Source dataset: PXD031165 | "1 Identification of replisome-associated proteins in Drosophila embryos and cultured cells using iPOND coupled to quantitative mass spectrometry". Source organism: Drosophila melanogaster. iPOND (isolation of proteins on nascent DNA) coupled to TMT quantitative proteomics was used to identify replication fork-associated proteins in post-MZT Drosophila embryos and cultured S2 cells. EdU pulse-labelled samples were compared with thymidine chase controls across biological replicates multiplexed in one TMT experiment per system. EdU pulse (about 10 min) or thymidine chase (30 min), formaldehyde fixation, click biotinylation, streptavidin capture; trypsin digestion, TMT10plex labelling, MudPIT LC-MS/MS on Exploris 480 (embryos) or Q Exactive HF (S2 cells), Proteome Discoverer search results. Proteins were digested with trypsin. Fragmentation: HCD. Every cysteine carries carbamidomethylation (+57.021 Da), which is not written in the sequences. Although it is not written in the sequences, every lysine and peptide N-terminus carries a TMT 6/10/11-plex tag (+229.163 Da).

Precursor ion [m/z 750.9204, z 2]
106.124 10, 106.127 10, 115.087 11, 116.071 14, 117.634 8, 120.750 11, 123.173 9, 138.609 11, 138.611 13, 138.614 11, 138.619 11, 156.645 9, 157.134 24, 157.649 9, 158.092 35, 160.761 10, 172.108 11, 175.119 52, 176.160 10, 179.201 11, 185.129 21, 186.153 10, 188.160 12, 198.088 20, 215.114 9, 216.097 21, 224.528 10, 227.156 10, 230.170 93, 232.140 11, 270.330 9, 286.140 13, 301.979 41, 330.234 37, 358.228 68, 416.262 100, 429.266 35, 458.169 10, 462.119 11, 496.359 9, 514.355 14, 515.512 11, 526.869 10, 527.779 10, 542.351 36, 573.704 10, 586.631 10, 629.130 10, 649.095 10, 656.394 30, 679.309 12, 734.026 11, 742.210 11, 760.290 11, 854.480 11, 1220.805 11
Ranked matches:
1. QALNTNVDALGR | 0.99
Mods: only the fixed ones; Molecular formula: C60[13C]4H110N19[15N]O21; Matched intensity: 59%; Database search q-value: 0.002; Source protein: Chromosome transmission fidelity protein 18 homolog (cutlet, Q8IQ05); Residues whose order the peaks leave open: T5-D8, A9-L10
What each peak is: {"175.119": "y1+", "232.140": "y2+", "416.262": "y4+", "358.228": "b1+", "429.266": "b2+", "542.351": "b3+", "656.394": "b4+", "158.092": "y1-NH3+", "215.114": "y2-NH3+", "330.234": "a1+", "514.355": "a3+", "157.134": "internal-AL-CO", "185.129": "internal-AL", "198.088": "internal-NT-H2O", "216.097": "internal-NT", "286.140": "internal-VDA", "230.170": "whole tag"}